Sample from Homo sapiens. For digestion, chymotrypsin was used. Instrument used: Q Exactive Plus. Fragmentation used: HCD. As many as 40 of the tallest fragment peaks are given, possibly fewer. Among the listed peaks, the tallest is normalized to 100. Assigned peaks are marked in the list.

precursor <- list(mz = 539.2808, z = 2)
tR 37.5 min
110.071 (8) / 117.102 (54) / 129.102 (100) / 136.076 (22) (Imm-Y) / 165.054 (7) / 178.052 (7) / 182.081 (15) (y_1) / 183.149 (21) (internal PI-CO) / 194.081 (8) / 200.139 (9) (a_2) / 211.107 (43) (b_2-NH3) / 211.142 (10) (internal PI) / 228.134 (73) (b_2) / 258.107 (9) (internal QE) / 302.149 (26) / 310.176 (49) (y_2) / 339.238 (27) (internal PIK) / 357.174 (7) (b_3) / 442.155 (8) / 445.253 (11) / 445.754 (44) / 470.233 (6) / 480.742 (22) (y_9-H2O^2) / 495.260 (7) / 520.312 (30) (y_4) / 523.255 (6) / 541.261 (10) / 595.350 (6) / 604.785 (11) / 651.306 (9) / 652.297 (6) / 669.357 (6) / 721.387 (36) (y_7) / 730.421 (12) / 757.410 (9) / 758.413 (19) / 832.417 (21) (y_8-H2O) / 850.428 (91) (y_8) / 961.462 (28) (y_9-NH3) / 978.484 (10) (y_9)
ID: VQEGGSPIKY, probability 0.99
Precursor mass error: -2.9 ppm | Bonds covered: 6 of 9 | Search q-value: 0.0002 | Source protein: Succinyl-CoA:3-ketoacid coenzyme A transferase 1, mitochondrial (OXCT1, P55809) | Location: 165-174